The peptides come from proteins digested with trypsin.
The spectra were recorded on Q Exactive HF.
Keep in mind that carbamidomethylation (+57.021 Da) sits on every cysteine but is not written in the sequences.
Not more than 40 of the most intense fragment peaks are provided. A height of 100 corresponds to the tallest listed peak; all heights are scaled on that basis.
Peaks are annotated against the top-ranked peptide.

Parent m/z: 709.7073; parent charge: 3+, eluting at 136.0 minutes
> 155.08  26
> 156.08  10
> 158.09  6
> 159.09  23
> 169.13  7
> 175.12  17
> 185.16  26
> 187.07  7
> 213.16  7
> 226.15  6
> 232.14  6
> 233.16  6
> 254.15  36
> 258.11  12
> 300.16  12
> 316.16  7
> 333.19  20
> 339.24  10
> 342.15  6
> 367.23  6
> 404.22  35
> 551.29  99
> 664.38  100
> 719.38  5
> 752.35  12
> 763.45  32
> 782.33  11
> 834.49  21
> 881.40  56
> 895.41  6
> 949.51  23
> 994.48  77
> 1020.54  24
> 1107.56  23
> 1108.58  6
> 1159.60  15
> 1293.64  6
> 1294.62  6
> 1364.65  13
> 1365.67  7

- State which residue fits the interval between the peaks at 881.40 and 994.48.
  Here the gap is 113.08, a match for leucine or isoleucine (L/I) with its residue mass of 113.08.

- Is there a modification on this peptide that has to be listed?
  Negative.

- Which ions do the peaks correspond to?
  y1: 175.12
y2: 232.14
y3: 333.19
y4: 404.22
y5: 551.29
y6: 664.38
y7: 763.45
y8: 834.49
y9: 949.51
y10: 1020.54
b2: 213.16
b7: 752.35
b8: 881.40
b9: 994.48
b10: 1107.56
b12: 1293.64
b13: 1364.65
y1-NH3: 158.09
y3-NH3: 316.16
a2: 185.16
GE internal: 187.07
ADA internal: 258.11
IAD internal: 300.16

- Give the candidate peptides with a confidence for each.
  VITDHGEELIADAVLFATGR
Posterior probability: 99%

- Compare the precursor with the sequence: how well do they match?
  The theoretical value, m/z 709.7075, yields a relative error of -0.3 ppm.

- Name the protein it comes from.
  Glutathione reductase (LOC100783766, I1MNX4), residues 279 to 298.